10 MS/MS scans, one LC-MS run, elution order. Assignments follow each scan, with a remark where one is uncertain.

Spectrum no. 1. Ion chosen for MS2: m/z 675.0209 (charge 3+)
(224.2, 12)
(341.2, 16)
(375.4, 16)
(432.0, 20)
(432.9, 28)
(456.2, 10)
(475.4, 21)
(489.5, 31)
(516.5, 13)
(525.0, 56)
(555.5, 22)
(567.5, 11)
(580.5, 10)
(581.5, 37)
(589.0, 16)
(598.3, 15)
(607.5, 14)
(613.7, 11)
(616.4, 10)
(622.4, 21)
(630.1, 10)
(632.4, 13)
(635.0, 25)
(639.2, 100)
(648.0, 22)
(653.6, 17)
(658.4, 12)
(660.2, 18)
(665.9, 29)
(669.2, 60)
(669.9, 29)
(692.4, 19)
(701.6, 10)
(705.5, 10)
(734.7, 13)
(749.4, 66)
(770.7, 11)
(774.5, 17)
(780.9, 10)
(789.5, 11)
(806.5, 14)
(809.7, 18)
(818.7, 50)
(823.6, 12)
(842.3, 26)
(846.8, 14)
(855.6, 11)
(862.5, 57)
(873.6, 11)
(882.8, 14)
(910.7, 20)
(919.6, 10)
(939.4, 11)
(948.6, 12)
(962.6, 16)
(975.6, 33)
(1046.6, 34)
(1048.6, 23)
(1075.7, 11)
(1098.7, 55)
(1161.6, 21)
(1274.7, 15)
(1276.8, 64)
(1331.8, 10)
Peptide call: [+57.0215]-SDKPHQNLAIIGHVDHGK 0.55 or SD[+57.0215]KPHQNLAIIGHVDHGK 0.15 or something unlisted 0.30
The doubt is over which residue is modified.
Ion assignments for the first candidate: 341.2 -> y3, 375.4 -> y7(2+), 432.0 -> y8(2+), 432.9 -> b7(2+), 456.2 -> y4, 489.5 -> b8(2+), 525.0 -> b9(2+), 555.5 -> y5, 580.5 -> y11(2+), 581.5 -> b10(2+), 589.0 -> y16(3+), 622.4 -> b5, 669.2 -> precursor-H2O(3+), 692.4 -> y6, 701.6 -> y13(2+), 749.4 -> y7, 809.7 -> y15-H2O(2+), 818.7 -> y15(2+), 842.3 -> b15(2+), 862.5 -> y8, 873.6 -> y16-H2O(2+), 882.8 -> y16(2+), 910.7 -> b16(2+), 975.6 -> y9, 1046.6 -> y10, 1048.6 -> b9, 1161.6 -> b10, 1274.7 -> b11, 1331.8 -> b12

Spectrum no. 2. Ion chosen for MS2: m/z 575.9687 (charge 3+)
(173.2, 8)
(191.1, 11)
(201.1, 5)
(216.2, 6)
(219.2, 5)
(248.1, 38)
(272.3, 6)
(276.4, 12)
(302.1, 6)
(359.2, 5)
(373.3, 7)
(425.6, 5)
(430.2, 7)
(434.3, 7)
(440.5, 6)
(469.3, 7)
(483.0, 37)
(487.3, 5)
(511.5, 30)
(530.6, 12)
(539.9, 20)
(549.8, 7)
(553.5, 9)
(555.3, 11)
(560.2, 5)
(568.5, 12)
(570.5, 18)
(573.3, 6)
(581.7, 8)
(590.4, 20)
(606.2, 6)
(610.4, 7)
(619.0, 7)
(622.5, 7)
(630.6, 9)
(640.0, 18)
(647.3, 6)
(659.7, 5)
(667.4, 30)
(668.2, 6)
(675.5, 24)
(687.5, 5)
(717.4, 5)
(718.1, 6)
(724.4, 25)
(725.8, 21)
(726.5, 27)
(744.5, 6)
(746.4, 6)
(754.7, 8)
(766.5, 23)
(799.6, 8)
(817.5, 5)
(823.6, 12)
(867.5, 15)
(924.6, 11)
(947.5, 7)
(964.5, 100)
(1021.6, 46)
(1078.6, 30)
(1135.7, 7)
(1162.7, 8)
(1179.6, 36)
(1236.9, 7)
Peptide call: unassigned

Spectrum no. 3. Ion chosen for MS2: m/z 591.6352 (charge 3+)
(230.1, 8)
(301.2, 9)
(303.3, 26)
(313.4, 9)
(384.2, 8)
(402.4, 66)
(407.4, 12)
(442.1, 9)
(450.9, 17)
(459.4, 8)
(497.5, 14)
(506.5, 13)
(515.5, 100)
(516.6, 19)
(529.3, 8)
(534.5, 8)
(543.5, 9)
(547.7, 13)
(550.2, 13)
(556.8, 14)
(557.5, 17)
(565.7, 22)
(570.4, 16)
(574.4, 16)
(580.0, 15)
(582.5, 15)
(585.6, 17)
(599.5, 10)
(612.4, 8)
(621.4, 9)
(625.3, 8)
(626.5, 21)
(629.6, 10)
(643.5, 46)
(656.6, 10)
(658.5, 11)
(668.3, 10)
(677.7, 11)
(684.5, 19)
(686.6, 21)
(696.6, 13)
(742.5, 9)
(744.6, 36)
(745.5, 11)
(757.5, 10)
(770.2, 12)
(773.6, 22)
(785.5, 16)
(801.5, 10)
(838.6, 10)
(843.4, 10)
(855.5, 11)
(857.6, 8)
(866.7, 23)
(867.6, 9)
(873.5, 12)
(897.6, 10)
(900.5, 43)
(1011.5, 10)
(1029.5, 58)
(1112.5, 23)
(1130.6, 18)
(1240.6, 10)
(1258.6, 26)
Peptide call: [+57.0215]-VLHYNTDETQLVAGR 0.50 or VLH[+57.0215]YNTDETQLVAGR 0.25 or something unlisted 0.25
The doubt is over which residue is modified.
Ion assignments for the first candidate: 303.3 -> y3, 402.4 -> y4, 407.4 -> b3, 450.9 -> b7(2+), 515.5 -> y5 or b8(2+), 556.8 -> b9-H2O(2+), 570.4 -> b4, 585.6 -> precursor-H2O(3+), 626.5 -> y6-NH3, 643.5 -> y6, 684.5 -> b5, 686.6 -> b11(2+), 744.6 -> y7, 745.5 -> y7 M+1, 757.5 -> a6, 785.5 -> b6, 855.5 -> y8-H2O, 873.5 -> y8, 900.5 -> b7, 1011.5 -> b8-H2O, 1029.5 -> b8, 1112.5 -> b9-H2O, 1130.6 -> b9, 1240.6 -> b10-H2O, 1258.6 -> b10

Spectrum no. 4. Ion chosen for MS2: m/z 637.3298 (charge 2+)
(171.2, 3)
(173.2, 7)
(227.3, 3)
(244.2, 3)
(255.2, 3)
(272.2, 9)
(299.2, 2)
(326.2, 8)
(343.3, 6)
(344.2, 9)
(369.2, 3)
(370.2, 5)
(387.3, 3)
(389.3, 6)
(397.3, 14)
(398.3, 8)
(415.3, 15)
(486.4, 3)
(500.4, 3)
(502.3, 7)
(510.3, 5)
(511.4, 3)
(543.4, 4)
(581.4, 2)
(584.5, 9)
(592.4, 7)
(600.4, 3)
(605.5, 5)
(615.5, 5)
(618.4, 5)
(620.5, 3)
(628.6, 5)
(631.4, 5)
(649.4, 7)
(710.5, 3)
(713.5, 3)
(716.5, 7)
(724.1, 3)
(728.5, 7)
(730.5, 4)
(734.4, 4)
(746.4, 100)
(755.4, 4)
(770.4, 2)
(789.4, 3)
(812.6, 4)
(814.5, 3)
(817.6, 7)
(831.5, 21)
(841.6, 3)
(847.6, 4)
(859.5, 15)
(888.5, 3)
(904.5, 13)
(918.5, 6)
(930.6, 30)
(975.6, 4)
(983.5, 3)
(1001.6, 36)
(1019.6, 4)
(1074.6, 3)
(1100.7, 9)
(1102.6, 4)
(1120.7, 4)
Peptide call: [+57.0215]-GGTAAIPGPFGSGK 0.45 or something unlisted 0.55
Ion assignments: 255.2 -> b3-H2O, 326.2 -> b4-H2O, 344.2 -> b4, 387.3 -> a5, 397.3 -> b5-H2O, 415.3 -> b5, 500.4 -> a6, 510.3 -> b6-H2O, 592.4 -> y6, 631.4 -> y7-H2O, 649.4 -> y7, 728.5 -> y8-H2O, 746.4 -> y8, 841.6 -> y9-H2O, 859.5 -> y9, 930.6 -> y10, 1001.6 -> y11, 1102.6 -> y12

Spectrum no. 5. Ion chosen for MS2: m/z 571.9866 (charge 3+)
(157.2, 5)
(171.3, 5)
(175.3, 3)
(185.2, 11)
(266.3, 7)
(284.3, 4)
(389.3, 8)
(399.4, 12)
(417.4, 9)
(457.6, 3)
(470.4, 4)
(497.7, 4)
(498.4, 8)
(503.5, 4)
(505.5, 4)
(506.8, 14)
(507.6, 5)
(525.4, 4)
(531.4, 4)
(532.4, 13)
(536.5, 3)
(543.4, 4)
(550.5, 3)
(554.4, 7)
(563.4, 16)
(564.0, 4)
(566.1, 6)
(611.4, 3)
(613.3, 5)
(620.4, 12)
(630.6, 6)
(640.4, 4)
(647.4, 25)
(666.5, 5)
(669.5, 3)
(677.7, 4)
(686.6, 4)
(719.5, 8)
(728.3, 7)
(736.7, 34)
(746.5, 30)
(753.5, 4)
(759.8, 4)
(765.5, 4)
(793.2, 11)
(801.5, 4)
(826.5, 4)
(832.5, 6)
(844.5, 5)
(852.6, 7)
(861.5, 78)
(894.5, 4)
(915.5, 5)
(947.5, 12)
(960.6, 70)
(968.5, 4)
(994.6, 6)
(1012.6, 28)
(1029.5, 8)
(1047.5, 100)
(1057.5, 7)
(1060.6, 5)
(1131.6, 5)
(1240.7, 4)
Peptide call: KLPDKAIDLVDEAASK isolated at M+1 0.90
PTMs: none; Backbone bonds with an ion: 11 of 15; Residues the ladder does not order: P3-D4, A13-K16
Ion assignments: 505.5 -> y5, 620.4 -> y6, 630.6 -> y12(2+), 669.5 -> b12(2+), 719.5 -> y7, 736.7 -> y14(2+), 793.2 -> y15(2+), 832.5 -> y8, 947.5 -> y9, 994.6 -> b9, 1060.6 -> y10, 1131.6 -> y11

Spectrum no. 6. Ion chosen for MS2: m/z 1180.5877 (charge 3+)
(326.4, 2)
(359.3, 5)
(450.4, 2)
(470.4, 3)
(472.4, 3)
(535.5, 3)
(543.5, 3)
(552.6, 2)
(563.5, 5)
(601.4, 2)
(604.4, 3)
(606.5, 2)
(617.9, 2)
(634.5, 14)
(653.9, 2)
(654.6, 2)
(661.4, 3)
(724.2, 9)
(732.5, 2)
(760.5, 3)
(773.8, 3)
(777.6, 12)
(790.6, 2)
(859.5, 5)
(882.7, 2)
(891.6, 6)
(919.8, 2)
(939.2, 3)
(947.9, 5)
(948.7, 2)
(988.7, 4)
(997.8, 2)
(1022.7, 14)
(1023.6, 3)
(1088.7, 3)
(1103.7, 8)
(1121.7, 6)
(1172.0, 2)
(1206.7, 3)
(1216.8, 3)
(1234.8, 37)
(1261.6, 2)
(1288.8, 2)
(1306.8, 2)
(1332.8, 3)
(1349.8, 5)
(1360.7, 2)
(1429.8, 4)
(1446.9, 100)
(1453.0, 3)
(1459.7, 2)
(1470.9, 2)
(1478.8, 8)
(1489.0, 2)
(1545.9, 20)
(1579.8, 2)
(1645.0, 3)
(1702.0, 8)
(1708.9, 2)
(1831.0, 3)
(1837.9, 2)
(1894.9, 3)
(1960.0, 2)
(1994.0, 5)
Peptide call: GVVGHLAPQEDMPFTEEGVVPDLVMNPHALPSR isolated at M+1 0.99
PTMs: none; Backbone bonds with an ion: 21 of 32; Residues the ladder does not order: G1-H5, P8-Q9, D11-F14, P27-H28, P31-R33
Ion assignments: 359.3 -> y3, 450.4 -> b5, 472.4 -> y4, 535.5 -> a6, 543.5 -> y5, 563.5 -> b6, 634.5 -> b7, 724.2 -> y13(2+), 760.5 -> y7-NH3, 773.8 -> y14(2+), 777.6 -> y7, 790.6 -> b15(2+), 859.5 -> b9, 891.6 -> y8, 919.8 -> b17(2+), 939.2 -> b18-H2O(2+), 988.7 -> b10, 997.8 -> b19(2+), 1022.7 -> y9, 1023.6 -> y9 M+1, 1103.7 -> b11 or y10-H2O, 1121.7 -> y10, 1206.7 -> a12, 1234.8 -> y11, 1332.8 -> y12-NH3, 1349.8 -> y12, 1429.8 -> y13-NH3, 1446.9 -> y13, 1478.8 -> b14, 1545.9 -> y14, 1579.8 -> b15, 1645.0 -> y15, 1702.0 -> y16, 1708.9 -> b16, 1831.0 -> y17, 1837.9 -> b17, 1894.9 -> b18, 1960.0 -> y18, 1994.0 -> b19

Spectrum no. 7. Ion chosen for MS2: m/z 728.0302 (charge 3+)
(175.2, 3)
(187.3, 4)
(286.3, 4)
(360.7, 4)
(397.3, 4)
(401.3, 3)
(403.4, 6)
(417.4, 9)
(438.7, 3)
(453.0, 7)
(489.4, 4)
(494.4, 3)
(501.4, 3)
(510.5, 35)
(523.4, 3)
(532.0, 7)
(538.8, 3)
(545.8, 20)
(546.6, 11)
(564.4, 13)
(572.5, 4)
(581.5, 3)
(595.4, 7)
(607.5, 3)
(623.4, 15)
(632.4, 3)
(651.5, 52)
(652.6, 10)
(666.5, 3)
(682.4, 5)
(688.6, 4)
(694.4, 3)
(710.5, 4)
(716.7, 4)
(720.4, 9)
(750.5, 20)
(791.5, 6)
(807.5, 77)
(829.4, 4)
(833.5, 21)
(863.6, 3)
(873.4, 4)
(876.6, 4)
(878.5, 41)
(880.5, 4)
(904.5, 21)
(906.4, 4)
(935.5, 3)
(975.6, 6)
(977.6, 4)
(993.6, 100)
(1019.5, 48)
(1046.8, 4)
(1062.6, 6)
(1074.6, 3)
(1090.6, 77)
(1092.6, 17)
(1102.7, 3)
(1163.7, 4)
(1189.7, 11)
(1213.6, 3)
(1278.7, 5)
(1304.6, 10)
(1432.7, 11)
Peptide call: LAH[+57.0215]DEPLADAVDAGVSFIER 0.45 or LAHD[+57.0215]EPLADAVDAGVSFIER 0.20 or LAHDE[+57.0215]PLADAVDAGVSFIER 0.05 or something unlisted 0.30
The doubt is over which residue is modified.
Ion assignments for the first candidate: 175.2 -> y1, 286.3 -> y2-H2O, 360.7 -> b6(2+), 417.4 -> y3 or b7(2+), 453.0 -> b8(2+), 494.4 -> b4, 510.5 -> b9(2+), 545.8 -> b10(2+), 564.4 -> y4, 623.4 -> b5, 651.5 -> y5, 652.6 -> y5 M+1, 688.6 -> b13(2+), 720.4 -> b6, 750.5 -> y6, 807.5 -> y7, 833.5 -> b7, 878.5 -> y8, 904.5 -> b8, 975.6 -> y9-H2O, 993.6 -> y9, 1019.5 -> b9, 1074.6 -> y10-H2O, 1090.6 -> b10, 1092.6 -> y10, 1163.7 -> y11, 1189.7 -> b11, 1278.7 -> y12, 1304.6 -> b12, 1432.7 -> b14

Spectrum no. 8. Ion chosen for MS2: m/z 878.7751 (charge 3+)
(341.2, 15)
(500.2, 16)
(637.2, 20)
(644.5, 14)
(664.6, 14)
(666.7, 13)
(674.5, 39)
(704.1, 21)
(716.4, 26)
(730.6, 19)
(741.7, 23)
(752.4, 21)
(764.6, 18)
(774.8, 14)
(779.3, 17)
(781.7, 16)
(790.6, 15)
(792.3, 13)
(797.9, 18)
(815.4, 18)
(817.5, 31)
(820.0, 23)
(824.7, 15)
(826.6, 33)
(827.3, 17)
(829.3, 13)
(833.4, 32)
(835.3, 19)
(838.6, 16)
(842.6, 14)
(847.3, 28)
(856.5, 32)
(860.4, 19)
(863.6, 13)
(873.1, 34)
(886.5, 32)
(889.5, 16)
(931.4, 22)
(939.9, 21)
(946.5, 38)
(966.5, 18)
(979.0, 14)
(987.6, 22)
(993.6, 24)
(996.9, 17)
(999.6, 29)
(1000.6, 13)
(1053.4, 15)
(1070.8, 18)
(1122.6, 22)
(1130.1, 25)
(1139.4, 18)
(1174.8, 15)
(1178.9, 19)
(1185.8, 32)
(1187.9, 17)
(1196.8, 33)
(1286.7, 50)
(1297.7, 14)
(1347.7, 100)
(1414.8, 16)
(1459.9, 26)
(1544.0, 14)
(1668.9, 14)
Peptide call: C[+57.0215]PFDAIEIINLPQELQDEPVHR isolated at M+1 0.90
PTMs: carbamidomethylation on C1; Backbone bonds with an ion: 6 of 21; Residues the ladder does not order: C1-E7, I9-L11, P12-Q13, L15-Q16, D17-R22
Ion assignments: 674.5 -> y11(2+), 752.4 -> y6, 815.4 -> b7-H2O, 833.4 -> b7, 946.5 -> b8, 993.6 -> y8, 1122.6 -> y9, 1286.7 -> b11, 1347.7 -> y11

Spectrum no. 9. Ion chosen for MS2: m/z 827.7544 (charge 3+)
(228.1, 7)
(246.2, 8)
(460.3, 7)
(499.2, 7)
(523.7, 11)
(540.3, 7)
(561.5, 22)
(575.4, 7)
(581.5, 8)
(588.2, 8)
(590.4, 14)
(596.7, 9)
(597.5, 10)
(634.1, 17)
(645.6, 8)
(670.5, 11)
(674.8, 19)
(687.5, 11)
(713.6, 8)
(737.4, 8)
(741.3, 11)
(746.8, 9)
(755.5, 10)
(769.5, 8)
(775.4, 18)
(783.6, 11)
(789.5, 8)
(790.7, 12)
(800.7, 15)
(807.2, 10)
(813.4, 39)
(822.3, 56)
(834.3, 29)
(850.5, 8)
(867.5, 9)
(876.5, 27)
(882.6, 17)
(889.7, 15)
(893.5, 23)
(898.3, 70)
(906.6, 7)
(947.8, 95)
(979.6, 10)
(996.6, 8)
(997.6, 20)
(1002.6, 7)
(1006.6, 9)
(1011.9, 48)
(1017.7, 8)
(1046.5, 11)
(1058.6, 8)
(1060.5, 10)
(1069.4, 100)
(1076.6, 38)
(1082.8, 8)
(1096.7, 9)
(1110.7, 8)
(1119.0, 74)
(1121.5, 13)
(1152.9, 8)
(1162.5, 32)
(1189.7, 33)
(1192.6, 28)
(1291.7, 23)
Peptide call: AELAHDNAALDAVIEASDVVMVAR isolated at M+1 0.99
PTMs: none; Backbone bonds with an ion: 11 of 23; Residues the ladder does not order: A1-A8, E15-A16, D18-V19, V20-V22, A23-R24
Ion assignments: 228.1 -> y2-H2O, 246.2 -> y2, 561.5 -> b11(2+), 575.4 -> y5, 596.7 -> b12(2+), 789.5 -> y7, 822.3 -> b8, 876.5 -> y8, 893.5 -> b9, 1006.6 -> b10, 1058.6 -> y10-H2O, 1076.6 -> y10, 1121.5 -> b11, 1189.7 -> y11, 1192.6 -> b12, 1291.7 -> b13

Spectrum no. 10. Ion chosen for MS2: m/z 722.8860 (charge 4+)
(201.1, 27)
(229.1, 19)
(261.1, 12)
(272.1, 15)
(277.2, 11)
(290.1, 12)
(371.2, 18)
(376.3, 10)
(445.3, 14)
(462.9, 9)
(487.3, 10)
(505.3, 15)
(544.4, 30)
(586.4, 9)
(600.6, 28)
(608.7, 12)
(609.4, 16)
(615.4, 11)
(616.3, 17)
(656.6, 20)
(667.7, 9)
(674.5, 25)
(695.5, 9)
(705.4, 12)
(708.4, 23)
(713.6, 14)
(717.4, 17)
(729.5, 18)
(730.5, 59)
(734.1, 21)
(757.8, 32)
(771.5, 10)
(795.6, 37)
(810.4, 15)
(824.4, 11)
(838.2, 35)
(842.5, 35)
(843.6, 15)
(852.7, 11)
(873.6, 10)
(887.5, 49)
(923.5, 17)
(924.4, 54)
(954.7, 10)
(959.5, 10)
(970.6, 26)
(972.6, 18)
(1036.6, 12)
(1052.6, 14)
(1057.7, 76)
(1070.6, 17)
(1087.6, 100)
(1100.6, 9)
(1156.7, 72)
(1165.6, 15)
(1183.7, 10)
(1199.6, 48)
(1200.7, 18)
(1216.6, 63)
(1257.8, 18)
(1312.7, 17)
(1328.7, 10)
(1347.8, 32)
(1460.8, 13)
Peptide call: DLFELAGEREPAVIFIDEIDAVAAKR isolated at M+1 0.99
PTMs: none; Backbone bonds with an ion: 16 of 25; Residues the ladder does not order: D1-L2, G7-A12, F15-I16, A24-R26
Ion assignments: 201.1 -> a2, 229.1 -> b2, 376.3 -> b3, 445.3 -> y4, 505.3 -> b4, 544.4 -> y5, 615.4 -> y6, 674.5 -> y12(2+), 705.4 -> b13-H2O(2+), 730.5 -> y7, 734.1 -> y20(3+), 757.8 -> y21(3+), 795.6 -> y22(3+), 838.2 -> y23(3+), 843.6 -> y8, 887.5 -> y24(3+), 954.7 -> y9-H2O, 972.6 -> y9, 1070.6 -> y10-NH3 or b19-H2O(2+), 1087.6 -> y10, 1257.8 -> b23(2+), 1328.7 -> b12, 1347.8 -> y12, 1460.8 -> y13

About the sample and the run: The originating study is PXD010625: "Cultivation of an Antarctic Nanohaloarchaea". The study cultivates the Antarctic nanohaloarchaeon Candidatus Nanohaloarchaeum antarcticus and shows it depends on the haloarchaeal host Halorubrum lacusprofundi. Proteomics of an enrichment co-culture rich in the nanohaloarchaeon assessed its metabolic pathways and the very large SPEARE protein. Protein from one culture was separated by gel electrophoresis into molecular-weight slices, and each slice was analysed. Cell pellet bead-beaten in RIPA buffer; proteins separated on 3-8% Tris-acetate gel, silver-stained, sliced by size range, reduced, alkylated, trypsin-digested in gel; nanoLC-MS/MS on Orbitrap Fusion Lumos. Recorded for this sample: run type: fraction series; organism: Candidatus Nanohaloarchaeum antarcticus with Halorubrum lacusprofundi (enrichment co-culture); material: cells (whole cell protein extract); extract: SDS-PAGE gel slice, in-gel trypsin digest; fraction: gel slice 52-95 kDa. Protein digestion was performed with trypsin. Tandem mass spectra were obtained on Orbitrap Fusion Lumos. Expect fragment mass errors of up to 0.5 m/z.